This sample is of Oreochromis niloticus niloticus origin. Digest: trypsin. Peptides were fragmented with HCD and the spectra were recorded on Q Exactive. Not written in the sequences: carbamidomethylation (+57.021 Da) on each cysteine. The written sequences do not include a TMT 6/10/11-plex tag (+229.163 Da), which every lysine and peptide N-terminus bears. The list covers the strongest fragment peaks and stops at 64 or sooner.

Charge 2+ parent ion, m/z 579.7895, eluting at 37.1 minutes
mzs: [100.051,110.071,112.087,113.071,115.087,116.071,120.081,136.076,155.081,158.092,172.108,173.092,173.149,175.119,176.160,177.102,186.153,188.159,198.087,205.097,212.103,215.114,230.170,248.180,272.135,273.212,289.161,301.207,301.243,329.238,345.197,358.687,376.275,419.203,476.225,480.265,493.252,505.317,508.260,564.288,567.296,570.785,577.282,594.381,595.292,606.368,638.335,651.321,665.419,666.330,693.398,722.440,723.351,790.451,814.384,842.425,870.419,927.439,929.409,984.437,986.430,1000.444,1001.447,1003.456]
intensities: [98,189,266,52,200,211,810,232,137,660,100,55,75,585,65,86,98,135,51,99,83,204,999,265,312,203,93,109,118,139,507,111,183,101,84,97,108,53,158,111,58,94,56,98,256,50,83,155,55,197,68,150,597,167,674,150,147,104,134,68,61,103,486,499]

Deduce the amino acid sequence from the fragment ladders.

In neutral form, the 2+ precursor at m/z 579.7895 has a mass of 1157.564 Da.

y ions: C-terminus first, starting mass water plus a proton (19.018):
y1 175.119: +156.101 = R
y 289.161: +114.042 = perhaps N, or G + G
y 493.252: +204.091 = a gap, perhaps F + G
y 564.288: +71.036 = A
y 651.321: +87.033 = S
y 814.384: +163.063 = Y
From the last y ion up to MH+: 344.19 = D with the terminal +229.16

b series, N-terminal residue first, counted from a proton (1.007):
b1 345.197: +344.190 = D with the terminal +229.16
b2 508.260: +163.063 = Y
b3 595.292: +87.032 = S
b4 666.330: +71.038 = A
b5 723.351: +57.021 = G
b6 870.419: +147.068 = F
b7 927.439: +57.020 = G
End of the b ladder to MH+ - H2O: 213.12 = a gap, perhaps G + R, or N + V

b 927.439 plus y 175.119 differs from the neutral mass plus two protons by 57.02 = G

DYSAGFGGR, calculated mass 1157.567 Da, is the peptide that was matched.

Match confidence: 99%
Marked peaks:
mz,ion
112.087,immonium R-NH3
120.081,immonium F
136.076,immonium Y
158.092,y1-NH3
175.119,y1
177.102,GF-CO internal
205.097,GF internal
215.114,y2-NH3
230.170,tag ion
272.135,y3-NH3
289.161,y3
345.197,b1
419.203,y4-NH3
476.225,y5-NH3
480.265,a2
493.252,y5
508.260,b2
564.288,y6
567.296,a3
570.785,precursor-H2O++
577.282,b3-H2O
595.292,b3
638.335,a4
651.321,y7
666.330,b4
723.351,b5
814.384,y8
842.425,a6
870.419,b6
927.439,b7